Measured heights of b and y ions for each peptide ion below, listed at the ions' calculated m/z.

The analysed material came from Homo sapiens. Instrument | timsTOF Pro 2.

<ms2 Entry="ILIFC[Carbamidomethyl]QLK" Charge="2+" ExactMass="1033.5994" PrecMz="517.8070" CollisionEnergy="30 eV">
<mass_to_charge>921.523 808.439 695.354 647.359 548.286 388.255 340.259 227.175</mass_to_charge>
<y>372 536 427 160 999 284 485 489</y>
<assignment>"y7" "y6" "y5" "b5" "y4" "y3" "b3" "b2"</assignment>
</ms2>

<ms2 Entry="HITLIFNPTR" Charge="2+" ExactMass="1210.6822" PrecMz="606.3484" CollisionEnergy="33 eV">
<mass_to_charge>1074.631 1037.578 961.547 860.499 839.477 747.415 725.434 634.331 578.366 487.262 251.150</mass_to_charge>
<y>129 271 999 322 248 519 145 528 255 406 332</y>
<assignment>"y9" "b9" "y8" "y7" "b7" "y6" "b6" "y5" "b5" "y4" "b2"</assignment>
</ms2>

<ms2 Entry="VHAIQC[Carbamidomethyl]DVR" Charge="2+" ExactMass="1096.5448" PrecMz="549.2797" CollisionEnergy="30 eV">
<mass_to_charge>998.484 861.425 824.372 790.388 677.304 549.314 549.245 308.172 274.187 237.135</mass_to_charge>
<y>271 967 249 448 818 999 371 362 163 502</y>
<assignment>"y8" "y7" "b7" "y6" "y5" "b5" "y4" "b3" "y2" "b2"</assignment>
</ms2>